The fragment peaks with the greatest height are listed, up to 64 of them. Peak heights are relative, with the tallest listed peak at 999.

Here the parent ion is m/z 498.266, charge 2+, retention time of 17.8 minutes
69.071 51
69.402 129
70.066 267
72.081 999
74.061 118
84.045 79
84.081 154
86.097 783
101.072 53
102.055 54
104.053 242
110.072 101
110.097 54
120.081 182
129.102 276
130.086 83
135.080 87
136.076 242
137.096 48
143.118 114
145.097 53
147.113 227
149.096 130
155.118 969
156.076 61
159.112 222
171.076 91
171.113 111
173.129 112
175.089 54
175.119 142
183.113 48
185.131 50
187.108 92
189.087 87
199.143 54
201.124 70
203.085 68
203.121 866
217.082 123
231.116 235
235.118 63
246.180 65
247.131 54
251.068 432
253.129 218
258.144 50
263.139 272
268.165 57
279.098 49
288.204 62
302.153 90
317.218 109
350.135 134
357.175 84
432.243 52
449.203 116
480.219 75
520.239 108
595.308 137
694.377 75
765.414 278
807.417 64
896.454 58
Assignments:
mz,ion
72.081,immonium V
203.121,a2
765.414,y7
129.102,y1-H2O
136.076,immonium Y
104.053,immonium M
231.116,b2
147.113,y1
84.081,immonium K-NH3
595.308,y5
350.135,int YDA
449.203,int AVYD
317.218,y3
302.153,b3
130.086,y1-NH3
694.377,y6
246.180,y2
896.454,y8
432.243,y4
Candidate peptides: {"VMAVYDAVK": "secure, 99%"}
Modified residues: none | Formula: C45H74N10O13S | Intensity explained: 42% | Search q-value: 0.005 | Residues whose order the peaks leave open: none

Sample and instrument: Protease for the digest: trypsin. The mass spectrometer used was Q Exactive, with HCD as the fragmentation method.